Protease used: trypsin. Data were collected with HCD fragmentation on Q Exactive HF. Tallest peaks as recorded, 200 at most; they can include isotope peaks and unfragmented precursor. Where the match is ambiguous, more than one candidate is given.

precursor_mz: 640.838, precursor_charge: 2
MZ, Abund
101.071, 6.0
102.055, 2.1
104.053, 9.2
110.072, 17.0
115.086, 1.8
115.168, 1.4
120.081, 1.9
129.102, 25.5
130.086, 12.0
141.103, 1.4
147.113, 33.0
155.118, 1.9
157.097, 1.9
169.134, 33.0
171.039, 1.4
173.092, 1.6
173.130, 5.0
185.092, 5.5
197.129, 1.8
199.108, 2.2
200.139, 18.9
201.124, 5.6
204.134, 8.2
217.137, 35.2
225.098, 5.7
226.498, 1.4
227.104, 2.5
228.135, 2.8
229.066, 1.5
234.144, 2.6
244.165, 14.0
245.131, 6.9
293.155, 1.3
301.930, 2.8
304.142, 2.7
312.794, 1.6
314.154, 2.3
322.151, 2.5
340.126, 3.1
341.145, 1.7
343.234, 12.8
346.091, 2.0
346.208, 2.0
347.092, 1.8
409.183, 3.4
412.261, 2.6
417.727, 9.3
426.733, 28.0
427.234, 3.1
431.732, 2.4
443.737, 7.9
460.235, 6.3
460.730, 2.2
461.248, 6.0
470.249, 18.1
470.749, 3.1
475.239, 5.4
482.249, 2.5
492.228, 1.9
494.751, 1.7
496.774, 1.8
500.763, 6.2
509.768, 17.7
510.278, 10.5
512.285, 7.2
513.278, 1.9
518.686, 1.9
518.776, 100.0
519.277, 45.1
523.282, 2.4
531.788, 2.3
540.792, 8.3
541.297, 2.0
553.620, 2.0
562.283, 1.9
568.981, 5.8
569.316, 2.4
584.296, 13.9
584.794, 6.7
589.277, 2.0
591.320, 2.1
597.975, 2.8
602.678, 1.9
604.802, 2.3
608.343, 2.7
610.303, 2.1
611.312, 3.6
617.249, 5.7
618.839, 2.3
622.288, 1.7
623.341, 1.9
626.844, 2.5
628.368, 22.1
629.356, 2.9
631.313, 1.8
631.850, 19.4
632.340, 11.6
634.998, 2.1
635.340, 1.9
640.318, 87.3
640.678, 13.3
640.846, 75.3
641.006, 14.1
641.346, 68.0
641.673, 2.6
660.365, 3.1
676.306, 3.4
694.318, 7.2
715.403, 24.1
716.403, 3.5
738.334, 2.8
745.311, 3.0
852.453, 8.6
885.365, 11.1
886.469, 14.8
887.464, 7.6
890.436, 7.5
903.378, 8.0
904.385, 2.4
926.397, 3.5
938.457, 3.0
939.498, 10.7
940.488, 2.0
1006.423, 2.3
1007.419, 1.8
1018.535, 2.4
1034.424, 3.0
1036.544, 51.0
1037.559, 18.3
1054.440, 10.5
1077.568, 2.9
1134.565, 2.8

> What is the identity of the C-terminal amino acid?
K = lysine.

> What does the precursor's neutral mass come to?
Computed: 1279.661 Da. Method: (m/z − 1.00728) × 2.

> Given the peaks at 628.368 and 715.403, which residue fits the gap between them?
The residue matching the gap of 87.035 is serine (S), residue mass 87.032.

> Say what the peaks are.
m/z 147.113: y1 +K
m/z 343.234: y3 +PV
m/z 628.368: y6 +PST
m/z 715.403: y7 +S
m/z 852.453: y8 +H
m/z 426.733: y8(2+)
m/z 939.498: y9 +S
m/z 470.249: y9(2+)
m/z 1036.544: y10 +P
m/z 518.776: y10(2+)
m/z 584.296: y11(2+) +M
m/z 245.131: b2 +LM
m/z 1134.565: b11
m/z 129.102: y1-H2O
m/z 130.086: y1-NH3
m/z 417.727: y8-H2O(2+)
m/z 461.248: y9-H2O(2+)
m/z 1018.535: y10-H2O
m/z 509.768: y10-H2O(2+)
m/z 217.137: a2
m/z 157.097: PS-CO internal
m/z 169.134: PV-CO internal
m/z 185.092: PS internal
m/z 197.129: PV internal
m/z 199.108: TP internal
m/z 225.098: SH internal
m/z 304.142: PSH-H2O internal
m/z 322.151: PSH internal
m/z 409.183: PSHS internal
m/z 104.053: imm. M
m/z 110.072: imm. H
m/z 427.234: y8(2+) 13C
m/z 470.749: y9(2+) 13C
m/z 519.277: y10(2+) 13C
m/z 584.794: y11(2+) 13C
m/z 716.403: y7 13C

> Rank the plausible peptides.
* LMPSHSPSTPVK (almost certain, 99%)

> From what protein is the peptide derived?
Uncharacterized protein (2310061I04Rik, Q3UM69), residues 302 to 313.

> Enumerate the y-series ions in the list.
y1, y3, y6, y7, y8, y9, y10 and y11.

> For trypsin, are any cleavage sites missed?
Zero missed sites.

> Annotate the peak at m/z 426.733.
The peak at m/z 426.733 belongs to y8(2+), i.e. the last 8 residues (HSPSTPVK), charge 2+.